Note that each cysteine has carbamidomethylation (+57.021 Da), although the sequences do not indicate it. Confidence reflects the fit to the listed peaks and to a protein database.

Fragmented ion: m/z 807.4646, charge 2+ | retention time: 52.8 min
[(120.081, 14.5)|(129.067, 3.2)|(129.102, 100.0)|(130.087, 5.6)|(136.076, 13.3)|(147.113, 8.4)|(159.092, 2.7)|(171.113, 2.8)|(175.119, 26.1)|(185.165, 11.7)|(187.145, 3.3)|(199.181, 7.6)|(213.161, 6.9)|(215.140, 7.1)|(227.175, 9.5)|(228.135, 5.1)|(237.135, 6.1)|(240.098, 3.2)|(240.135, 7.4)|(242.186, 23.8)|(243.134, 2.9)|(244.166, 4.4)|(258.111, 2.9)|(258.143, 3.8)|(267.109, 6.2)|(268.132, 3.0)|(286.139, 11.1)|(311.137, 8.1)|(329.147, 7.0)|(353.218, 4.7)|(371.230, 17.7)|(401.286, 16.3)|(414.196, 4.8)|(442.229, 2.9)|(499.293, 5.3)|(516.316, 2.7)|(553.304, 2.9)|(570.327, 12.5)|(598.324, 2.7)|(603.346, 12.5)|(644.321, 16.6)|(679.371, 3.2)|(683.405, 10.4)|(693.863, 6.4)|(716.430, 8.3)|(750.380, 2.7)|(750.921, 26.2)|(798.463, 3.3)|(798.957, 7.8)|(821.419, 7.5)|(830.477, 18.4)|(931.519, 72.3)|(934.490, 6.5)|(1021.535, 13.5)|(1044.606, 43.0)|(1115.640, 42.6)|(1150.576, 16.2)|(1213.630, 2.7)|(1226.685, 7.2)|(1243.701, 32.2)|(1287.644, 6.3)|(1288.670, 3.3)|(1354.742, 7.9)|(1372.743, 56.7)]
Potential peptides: unassigned
Neutral mass: 1612.915 Da

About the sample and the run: The proteins were cleaved with trypsin. Measured on Q Exactive HF.